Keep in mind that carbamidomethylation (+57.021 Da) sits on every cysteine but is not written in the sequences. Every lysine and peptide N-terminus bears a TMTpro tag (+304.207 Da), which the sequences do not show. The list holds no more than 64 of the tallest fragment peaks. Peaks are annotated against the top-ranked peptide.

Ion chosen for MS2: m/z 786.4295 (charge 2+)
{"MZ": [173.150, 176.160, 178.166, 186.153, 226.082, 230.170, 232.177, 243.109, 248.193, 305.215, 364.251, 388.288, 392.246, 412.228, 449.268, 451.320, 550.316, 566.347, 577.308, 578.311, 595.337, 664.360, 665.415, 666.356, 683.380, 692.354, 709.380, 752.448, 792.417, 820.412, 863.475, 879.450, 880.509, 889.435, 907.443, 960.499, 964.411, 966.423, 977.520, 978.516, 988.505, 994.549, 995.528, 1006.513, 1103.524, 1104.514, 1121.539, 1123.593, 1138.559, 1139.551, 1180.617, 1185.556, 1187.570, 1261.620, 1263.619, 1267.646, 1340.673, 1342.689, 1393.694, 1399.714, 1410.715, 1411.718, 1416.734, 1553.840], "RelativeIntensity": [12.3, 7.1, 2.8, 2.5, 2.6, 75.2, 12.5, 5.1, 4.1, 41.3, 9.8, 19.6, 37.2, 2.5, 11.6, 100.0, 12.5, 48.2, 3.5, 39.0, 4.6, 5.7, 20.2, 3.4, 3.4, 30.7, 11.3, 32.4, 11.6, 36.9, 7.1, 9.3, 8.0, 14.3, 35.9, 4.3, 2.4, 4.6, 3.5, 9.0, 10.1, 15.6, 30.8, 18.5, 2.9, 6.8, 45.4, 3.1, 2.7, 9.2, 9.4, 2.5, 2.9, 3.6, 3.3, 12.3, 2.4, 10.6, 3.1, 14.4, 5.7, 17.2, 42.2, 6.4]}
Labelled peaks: 243.109 (NQ internal), 305.215 (cleaved tag), 364.251 (a1), 392.246 (b1), 449.268 (b2), 451.320 (y1), 550.316 (a3), 566.347 (y2), 578.311 (b3), 664.360 (a4), 665.415 (y3), 692.354 (b4), 752.448 (y4), 792.417 (a5), 820.412 (b5), 863.475 (y5-17), 879.450 (a6), 880.509 (y5), 889.435 (b6-18), 907.443 (b6), 977.520 (y6-17), 978.516 (a7), 988.505 (b7-18), 994.549 (y6), 1006.513 (b7), 1103.524 (b8-18), 1104.514 (b8-17), 1121.539 (b8), 1123.593 (y7), 1180.617 (y8)
Potential peptides:
- SGENQSVDK [very strong]
Elemental formula: C53[13C]14H112N14[15N]4O24
Calculated monoisotopic mass: 1570.8448 Da
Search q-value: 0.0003

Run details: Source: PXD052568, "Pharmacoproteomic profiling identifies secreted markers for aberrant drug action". The origin of the sample is Homo sapiens. Sample conditions: strain: HepaRG. The digest was prepared with trypsin.